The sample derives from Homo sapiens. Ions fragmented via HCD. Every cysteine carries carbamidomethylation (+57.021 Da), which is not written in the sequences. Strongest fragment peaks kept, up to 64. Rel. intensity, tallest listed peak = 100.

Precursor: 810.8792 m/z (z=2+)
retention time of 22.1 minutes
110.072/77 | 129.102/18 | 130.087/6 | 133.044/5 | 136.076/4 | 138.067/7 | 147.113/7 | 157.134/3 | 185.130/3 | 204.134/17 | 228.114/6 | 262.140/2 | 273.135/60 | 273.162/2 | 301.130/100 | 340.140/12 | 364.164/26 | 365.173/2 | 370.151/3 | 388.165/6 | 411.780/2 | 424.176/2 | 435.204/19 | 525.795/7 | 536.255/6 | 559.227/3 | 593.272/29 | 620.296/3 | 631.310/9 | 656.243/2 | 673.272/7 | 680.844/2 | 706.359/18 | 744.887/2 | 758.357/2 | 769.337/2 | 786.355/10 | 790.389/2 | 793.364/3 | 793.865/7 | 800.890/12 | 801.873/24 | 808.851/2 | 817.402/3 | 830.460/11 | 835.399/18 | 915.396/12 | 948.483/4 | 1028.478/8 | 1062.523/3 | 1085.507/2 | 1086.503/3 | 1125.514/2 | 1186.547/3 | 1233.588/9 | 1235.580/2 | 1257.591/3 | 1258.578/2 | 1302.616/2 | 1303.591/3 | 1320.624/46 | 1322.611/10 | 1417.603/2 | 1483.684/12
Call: HYSGNNIELGTACGK, 99%
PTMs: only the fixed ones | Calculated mass: 1619.7362 Da | Precursor error: +4.7 ppm | Share of listed intensity explained: 83% | Source protein: Large ribosomal subunit protein eL30 (RPL30, P62888) | Protein positions: 73-87 | Species: Homo sapiens | Observed mass: 1619.744 Da | Order not fixed by the main ion series: G4-N5
Assigned peaks:
| m/z | ion |
|---|---|
| 110.07 | Imm-H |
| 129.10 | y1-H2O |
| 130.09 | y1-NH3 |
| 133.04 | Imm-C(cam) |
| 136.08 | Imm-Y |
| 147.11 | y1 |
| 204.13 | y2 |
| 273.14 | a2 |
| 301.13 | b2 |
| 364.16 | y3 |
| 370.15 | b3-H2O |
| 388.17 | b3 |
| 435.20 | y4 |
| 536.26 | y5 |
| 559.23 | b5 |
| 593.27 | y6 |
| 620.30 | b12-H2O 2+ |
| 656.24 | b6-NH3 |
| 673.27 | b6 |
| 706.36 | y7 |
| 758.36 | a7 |
| 769.34 | b7-NH3 |
| 786.36 | b7 |
| 801.87 | prec-H2O 2+ |
| 835.40 | y8 |
| 915.40 | b8 |
| 948.48 | y9 |
| 1028.48 | b9 |
| 1062.52 | y10 |
| 1085.51 | b10 |
| 1086.50 | b10 M+1 |
| 1186.55 | b11 |
| 1233.59 | y12 |
| 1257.59 | b12 |
| 1302.62 | y13-H2O |
| 1303.59 | y13-NH3 |
| 1320.62 | y13 |
| 1417.60 | b13 |
| 1483.68 | y14 |